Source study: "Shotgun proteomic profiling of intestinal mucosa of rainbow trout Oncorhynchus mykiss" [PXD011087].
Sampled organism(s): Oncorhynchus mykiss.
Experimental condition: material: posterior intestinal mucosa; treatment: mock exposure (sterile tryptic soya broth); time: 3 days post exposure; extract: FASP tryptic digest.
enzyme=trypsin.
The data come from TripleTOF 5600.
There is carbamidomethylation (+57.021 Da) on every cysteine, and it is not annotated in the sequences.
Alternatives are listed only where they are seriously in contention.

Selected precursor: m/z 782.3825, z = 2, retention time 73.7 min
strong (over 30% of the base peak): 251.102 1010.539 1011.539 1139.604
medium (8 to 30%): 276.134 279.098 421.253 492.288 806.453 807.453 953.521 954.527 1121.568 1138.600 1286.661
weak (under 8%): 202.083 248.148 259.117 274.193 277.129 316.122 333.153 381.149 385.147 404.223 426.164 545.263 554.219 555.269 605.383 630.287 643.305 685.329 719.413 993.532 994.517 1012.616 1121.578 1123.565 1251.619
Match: DYFQGFSNLAFVR (high, 99%)
Elemental formula: C74H102N18O20
Calculated mass: 1562.7518 Da
Error: -0.9 ppm
Matched intensity: 49%
Fragment matches: [(202.08, "int SN"), (251.10, "a2+"), (276.13, "int FQ"), (279.10, "b2+"), (333.15, "int FQG"), (404.22, "y3-NH3+"), (421.25, "y3+"), (426.16, "b3+"), (492.29, "y4+"), (554.22, "b4+"), (605.38, "y5+"), (719.41, "y6+"), (806.45, "y7+"), (953.52, "y8+"), (993.53, "y9-NH3+"), (1010.54, "y9+"), (1121.58, "y10-NH3+"), (1138.60, "y10+")]